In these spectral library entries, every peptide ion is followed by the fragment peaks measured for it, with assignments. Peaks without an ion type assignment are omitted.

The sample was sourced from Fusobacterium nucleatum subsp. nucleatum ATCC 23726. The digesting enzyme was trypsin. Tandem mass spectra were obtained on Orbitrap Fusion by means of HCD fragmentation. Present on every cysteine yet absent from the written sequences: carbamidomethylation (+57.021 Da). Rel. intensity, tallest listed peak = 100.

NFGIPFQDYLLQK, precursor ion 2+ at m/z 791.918
	[136.076]=6 (Y immonium)
	[147.113]=5 (y1+)
	[217.134]=13 (int. PF-CO)
	[234.124]=28 (a2+)
	[242.150]=4 (int. LQ)
	[245.093]=16 (b2-NH3+)
	[245.129]=10 (int. PF)
	[258.145]=4 (y2-NH3+)
	[262.119]=100 (b2+)
	[302.114]=15 (b3-NH3+)
	[319.141]=71 (b3+)
	[373.188]=20 (int. PFQ)
	[388.256]=8 (y3+)
	[407.157]=5 (int. QDY)
	[488.215]=24 (int. PFQD)
	[501.341]=7 (y4+)
	[651.279]=13 (int. PFQDY)
	[664.404]=7 (y5+)
	[764.364]=14 (int. PFQDYL)
	[907.492]=4 (y7+)
	[1054.561]=5 (y8+)
	[1151.611]=22 (y9+)
Assignment confidence: 99%

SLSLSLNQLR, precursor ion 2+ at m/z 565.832
	[173.129]=100 (a2+)
	[175.119]=25 (y1+)
	[201.124]=33 (b2+)
	[243.109]=4 (int. NQ)
	[270.145]=20 (b3-H2O+)
	[288.156]=11 (b3+)
	[288.204]=4 (y2+)
	[416.262]=4 (y3+)
	[513.279]=4 (y4-NH3+)
	[530.306]=15 (y4+)
	[643.390]=18 (y5+)
	[730.422]=60 (y6+)
	[843.506]=18 (y7+)
	[930.538]=54 (y8+)
Assignment confidence: 99%

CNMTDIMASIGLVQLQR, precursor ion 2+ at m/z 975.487
	[175.119]=21 (y1+)
	[258.055]=17 (b2-NH3+)
	[275.081]=80 (b2+)
	[286.152]=7 (y2-NH3+)
	[303.178]=12 (y2+)
	[378.127]=7 (a3+)
	[389.096]=11 (b3-NH3+)
	[406.122]=34 (b3+)
	[416.262]=14 (y3+)
	[489.160]=9 (b4-H2O+)
	[507.171]=8 (b4+)
	[527.296]=7 (y4-NH3+)
	[544.322]=24 (y4+)
	[604.187]=11 (b5-H2O+)
	[605.172]=14 (b5-NH3+)
	[622.197]=21 (b5+)
	[643.390]=20 (y5+)
	[718.257]=7 (b6-NH3+)
	[756.475]=11 (y6+)
	[813.496]=79 (y7+)
	[926.581]=30 (y8+)
	[1013.613]=66 (y9+)
	[1084.649]=93 (y10+)
	[1215.689]=100 (y11+)
	[1328.776]=29 (y12+)
	[1443.802]=31 (y13+)
	[1544.851]=25 (y14+)
Assignment confidence: 99%

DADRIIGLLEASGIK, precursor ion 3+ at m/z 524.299
	[143.118]=13 (int. IG-CO)
	[147.113]=21 (y1+)
	[159.076]=15 (a2+)
	[171.113]=5 (int. IG)
	[187.071]=5 (b2+)
	[215.139]=10 (int. LE-CO)
	[243.134]=12 (int. LE)
	[260.197]=9 (y2+)
	[317.219]=17 (y3+)
	[345.141]=9 (int. EASG)
	[404.251]=29 (y4+)
	[441.174]=6 (b4-NH3+)
	[458.200]=43 (b4+)
	[475.288]=50 (y5+)
	[543.290]=14 (a5+)
	[571.285]=35 (b5+)
	[586.321]=18 (y6-H2O+)
	[604.331]=74 (y6+)
	[656.374]=11 (a6+)
	[684.370]=13 (b6+)
	[692.913]=6 (y13++)
	[713.396]=9 (a7+)
	[717.416]=47 (y7+)
	[741.391]=100 (b7+)
	[826.480]=52 (a8+)
	[854.475]=68 (b8+)
	[887.521]=19 (y9+)
	[939.564]=5 (a9+)
	[967.560]=8 (b9+)
Assignment confidence: 99%